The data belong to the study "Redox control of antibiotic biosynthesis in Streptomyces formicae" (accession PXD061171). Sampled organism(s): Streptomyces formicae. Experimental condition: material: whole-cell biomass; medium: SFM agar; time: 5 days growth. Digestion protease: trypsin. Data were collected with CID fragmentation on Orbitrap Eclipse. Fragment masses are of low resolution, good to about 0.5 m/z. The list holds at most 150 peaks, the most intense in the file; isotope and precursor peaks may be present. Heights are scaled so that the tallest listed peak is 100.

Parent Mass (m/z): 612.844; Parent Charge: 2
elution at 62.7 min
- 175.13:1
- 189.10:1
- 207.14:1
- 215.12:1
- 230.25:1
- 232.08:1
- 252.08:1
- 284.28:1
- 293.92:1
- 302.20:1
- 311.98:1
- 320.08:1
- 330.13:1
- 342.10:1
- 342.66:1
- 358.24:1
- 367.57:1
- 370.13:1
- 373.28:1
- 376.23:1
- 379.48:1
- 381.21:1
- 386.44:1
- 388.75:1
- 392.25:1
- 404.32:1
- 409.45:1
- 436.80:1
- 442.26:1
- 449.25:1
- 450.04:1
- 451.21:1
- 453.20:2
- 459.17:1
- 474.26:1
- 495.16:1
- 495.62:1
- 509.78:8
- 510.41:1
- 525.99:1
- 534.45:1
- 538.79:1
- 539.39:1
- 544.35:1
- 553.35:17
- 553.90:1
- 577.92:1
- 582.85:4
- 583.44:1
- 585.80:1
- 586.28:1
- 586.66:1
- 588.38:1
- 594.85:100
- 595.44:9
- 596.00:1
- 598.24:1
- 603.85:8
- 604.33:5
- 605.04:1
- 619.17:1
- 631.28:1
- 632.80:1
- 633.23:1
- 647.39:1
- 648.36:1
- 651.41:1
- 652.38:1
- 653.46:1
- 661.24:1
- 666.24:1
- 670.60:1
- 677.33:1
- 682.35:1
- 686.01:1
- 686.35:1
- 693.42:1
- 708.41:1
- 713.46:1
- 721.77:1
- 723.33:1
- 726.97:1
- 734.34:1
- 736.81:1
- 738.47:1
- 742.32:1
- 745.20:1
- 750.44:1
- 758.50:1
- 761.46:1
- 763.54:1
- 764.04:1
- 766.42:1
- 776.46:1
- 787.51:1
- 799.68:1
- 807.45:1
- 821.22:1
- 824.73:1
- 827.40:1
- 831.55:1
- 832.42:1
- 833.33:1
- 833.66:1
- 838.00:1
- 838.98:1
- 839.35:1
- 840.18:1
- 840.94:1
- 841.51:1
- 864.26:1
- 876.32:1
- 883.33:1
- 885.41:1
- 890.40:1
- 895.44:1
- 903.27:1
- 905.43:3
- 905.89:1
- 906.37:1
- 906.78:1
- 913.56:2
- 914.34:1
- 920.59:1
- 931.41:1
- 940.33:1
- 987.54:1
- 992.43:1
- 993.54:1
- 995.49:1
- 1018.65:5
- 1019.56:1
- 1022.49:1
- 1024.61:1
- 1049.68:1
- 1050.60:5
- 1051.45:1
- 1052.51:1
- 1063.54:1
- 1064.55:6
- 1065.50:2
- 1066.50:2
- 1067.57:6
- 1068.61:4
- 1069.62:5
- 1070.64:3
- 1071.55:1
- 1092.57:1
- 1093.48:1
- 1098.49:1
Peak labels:
1050.60 b6
603.85 parent-H2O(2+)
1051.45 b6 13C
ID: [TMTpro]-SFLNFHR [fairly confident]
Elemental formula: C51[13C]7H86N14[15N]2O13; Calculated mass: 1223.6736 Da; Matched intensity: 6%; Backbone bonds with an ion: 1 of 6; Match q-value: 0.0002; Order not shown by the fragments: S1-H6